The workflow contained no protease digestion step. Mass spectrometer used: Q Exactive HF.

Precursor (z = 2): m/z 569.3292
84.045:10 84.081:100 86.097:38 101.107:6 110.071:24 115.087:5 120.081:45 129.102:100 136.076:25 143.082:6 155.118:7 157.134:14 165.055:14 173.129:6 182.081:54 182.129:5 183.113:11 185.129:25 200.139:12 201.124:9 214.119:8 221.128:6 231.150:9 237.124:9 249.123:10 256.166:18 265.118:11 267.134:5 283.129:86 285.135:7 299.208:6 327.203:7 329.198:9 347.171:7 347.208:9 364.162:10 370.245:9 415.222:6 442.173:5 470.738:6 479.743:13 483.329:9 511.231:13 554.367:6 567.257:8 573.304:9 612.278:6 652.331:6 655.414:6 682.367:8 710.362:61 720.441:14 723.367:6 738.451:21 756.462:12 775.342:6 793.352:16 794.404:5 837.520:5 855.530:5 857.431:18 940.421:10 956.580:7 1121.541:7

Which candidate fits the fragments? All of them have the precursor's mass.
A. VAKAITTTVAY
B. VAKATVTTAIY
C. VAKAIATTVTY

C. Matched b and y ions by option: 5 for A, 4 for B and 10 for C.

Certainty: 99%
Ion assignments:
| m/z | ion |
|---|---|
| 84.081 | K-NH3 immonium |
| 86.097 | L/I immonium |
| 101.107 | K immonium |
| 136.076 | Y immonium |
| 182.081 | y1 |
| 256.166 | int AIA |
| 265.118 | y2-H2O |
| 283.129 | y2 |
| 299.208 | b3 |
| 370.245 | b4 |
| 483.329 | b5 |
| 554.367 | b6 |
| 655.414 | b7 |
| 738.451 | b8-H2O |
| 756.462 | b8 |
| 837.520 | b9-H2O |
| 855.530 | b9 |
| 956.580 | b10 |
Likely also present: KAFPEHFTY (2+), giving b2 200.139, b3 347.208, y4 567.257, b5 573.304, b6 710.362, y6 793.352, b7 857.431, y7 940.421